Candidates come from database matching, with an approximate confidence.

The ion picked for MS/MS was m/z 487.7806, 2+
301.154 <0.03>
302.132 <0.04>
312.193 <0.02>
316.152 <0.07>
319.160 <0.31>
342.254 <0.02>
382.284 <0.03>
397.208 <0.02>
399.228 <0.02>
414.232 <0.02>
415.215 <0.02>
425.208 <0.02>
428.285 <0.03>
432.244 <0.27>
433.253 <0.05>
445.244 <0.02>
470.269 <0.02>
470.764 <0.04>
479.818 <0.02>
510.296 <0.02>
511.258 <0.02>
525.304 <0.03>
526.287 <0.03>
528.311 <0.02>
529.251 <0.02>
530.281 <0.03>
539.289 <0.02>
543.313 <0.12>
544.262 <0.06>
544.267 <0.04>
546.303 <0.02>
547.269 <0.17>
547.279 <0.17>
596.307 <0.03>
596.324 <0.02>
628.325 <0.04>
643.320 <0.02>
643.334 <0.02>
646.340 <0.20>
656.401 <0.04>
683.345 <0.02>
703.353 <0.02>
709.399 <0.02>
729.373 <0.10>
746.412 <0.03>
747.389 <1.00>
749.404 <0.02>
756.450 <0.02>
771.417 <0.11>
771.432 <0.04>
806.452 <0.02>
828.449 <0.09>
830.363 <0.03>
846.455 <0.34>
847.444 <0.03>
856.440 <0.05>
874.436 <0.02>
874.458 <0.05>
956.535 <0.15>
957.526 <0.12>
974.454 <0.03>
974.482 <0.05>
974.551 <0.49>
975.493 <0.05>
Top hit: KVTVDIN(+0.98)GK
Assignment confidence: highly likely, 95%
Matched intensity: 69% | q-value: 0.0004 | Taxon: Chryseobacterium nematophagum | Measured neutral mass: 973.547 Da | Residues the ladder does not order: none
Peak annotations: 747.389 = y7, 974.551 = precursor, 846.455 = y8, 319.160 = y3, 432.244 = y4, 646.340 = y6, 547.269 = y5, 543.313 = b5, 771.417 = b7, 729.373 = y7-H2O, 828.449 = b8, 316.152 = int. TVD, 302.132 = y3-NH3, 656.401 = b6, 628.325 = y6-H2O, 526.287 = b5-NH3, 525.304 = b5-H2O, 428.285 = b4, 415.215 = y4-NH3, 312.193 = b3-NH3, 414.232 = y4-H2O

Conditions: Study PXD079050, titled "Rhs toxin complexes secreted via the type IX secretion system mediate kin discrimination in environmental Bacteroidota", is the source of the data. Source organism: Chryseobacterium nematophagum. Recorded for this sample: material: culture supernatant (secreted proteins); genotype: wild type; time: overnight culture; extract: TCA precipitation. Proteins were proteolysed with trypsin. MS/MS acquired on timsTOF HT.